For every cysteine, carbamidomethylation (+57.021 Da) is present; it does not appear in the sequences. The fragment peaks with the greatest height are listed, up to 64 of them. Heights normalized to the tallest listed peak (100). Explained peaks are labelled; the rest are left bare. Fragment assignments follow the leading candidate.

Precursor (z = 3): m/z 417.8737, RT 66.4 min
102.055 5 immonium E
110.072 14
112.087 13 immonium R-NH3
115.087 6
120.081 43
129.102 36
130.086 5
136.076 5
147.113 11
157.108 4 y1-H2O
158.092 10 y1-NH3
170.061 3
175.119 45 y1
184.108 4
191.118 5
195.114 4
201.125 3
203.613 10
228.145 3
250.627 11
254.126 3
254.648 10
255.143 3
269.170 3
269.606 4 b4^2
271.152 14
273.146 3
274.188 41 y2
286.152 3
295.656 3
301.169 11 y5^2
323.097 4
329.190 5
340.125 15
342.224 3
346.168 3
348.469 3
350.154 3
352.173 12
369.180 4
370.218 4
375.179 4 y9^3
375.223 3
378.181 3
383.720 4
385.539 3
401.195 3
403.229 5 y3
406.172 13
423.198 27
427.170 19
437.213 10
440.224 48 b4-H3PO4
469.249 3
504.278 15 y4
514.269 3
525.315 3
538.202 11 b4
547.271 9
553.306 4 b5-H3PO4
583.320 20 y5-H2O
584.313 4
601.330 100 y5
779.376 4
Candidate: KS[Phospho]NQIPTEVR
Probability correct: 99%
Modified residues: phosphorylation on S2
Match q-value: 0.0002
From protein: FUN14 domain-containing protein 2 (FUNDC2, Q9BWH2)
Protein's organism: Homo sapiens
Measured neutral mass: 1250.599 Da
Order taken from the database: S2-Q4

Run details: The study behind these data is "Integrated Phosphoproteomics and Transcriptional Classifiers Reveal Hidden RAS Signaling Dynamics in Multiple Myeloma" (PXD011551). In terms of species, the sample is from Homo sapiens. The sample: health: multiple myeloma; strain: MM.1S; extract: phosphopeptide enrichment (Fe3+-IMAC). The enzyme used for digestion was trypsin. Instrument: Q Exactive Plus (fragmentation by HCD).